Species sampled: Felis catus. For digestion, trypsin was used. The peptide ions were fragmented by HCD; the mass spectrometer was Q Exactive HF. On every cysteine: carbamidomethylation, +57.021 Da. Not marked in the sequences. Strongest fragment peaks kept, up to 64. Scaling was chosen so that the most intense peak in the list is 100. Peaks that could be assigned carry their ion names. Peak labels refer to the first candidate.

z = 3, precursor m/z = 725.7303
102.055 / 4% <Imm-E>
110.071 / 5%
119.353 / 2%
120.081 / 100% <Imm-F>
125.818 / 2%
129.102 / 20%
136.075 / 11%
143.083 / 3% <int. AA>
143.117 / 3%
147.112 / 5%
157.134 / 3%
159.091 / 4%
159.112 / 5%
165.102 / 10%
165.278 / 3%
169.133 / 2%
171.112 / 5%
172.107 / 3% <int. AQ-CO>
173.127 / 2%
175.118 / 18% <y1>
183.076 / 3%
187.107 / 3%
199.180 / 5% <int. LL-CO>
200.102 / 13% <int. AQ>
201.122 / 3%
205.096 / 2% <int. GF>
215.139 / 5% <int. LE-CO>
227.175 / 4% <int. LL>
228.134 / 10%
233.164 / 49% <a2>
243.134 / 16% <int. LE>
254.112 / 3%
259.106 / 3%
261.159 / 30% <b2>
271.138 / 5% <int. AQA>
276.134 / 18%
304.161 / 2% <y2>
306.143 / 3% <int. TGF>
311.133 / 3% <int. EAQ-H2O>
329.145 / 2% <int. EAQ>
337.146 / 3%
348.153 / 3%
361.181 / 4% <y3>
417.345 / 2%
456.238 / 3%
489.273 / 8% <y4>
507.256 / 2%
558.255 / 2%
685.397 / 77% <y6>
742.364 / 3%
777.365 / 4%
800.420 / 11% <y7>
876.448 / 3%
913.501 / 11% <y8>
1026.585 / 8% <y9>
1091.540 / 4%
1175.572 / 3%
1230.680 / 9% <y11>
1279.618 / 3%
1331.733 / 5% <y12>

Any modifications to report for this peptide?
No modifications to list.

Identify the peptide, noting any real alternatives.
#1 FLLEAQAATGFLLDPVKGER: 0.99